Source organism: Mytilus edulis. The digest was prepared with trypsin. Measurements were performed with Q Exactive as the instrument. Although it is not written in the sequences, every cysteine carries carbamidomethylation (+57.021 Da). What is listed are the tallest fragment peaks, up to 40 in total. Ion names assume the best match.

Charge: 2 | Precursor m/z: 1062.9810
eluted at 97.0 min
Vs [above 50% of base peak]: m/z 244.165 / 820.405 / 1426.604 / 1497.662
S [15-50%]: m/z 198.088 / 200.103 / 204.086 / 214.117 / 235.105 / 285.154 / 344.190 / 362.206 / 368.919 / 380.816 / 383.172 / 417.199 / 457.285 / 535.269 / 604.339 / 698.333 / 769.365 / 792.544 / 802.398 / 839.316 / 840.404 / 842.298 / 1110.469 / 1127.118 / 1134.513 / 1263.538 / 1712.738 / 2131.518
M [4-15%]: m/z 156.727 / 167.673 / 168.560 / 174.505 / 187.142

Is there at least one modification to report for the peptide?
No modification to report.

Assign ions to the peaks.
y5 535.269 | y6 +Y 698.333 | y7 +A 769.365 | y8 +A 840.404 | y10 +YM 1134.513 | y11 +E 1263.538 | y12 +Y 1426.604 | y13 +A 1497.662 | y15 +SQ 1712.738 | b2 +VN 214.117 | b3 +A 285.154 | y4-NH3 417.199 | internal AQ 200.103 | internal AY 235.105

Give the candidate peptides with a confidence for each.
{"VNAQSQAYEYMAAYTESAK": "99%"}

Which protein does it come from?
COP9 signalosome complex subunit 5 (MEDL_62249, A0A8S3V759), residues 104 to 122.

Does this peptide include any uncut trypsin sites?
Count: 0.

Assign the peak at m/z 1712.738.
The ion at m/z 1712.738 is y15, corresponding to the last 15 residues (SQAYEYMAAYTESAK), charge 1+.

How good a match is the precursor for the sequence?
Theoretical m/z = 1062.9808, thus error = +0.2 ppm.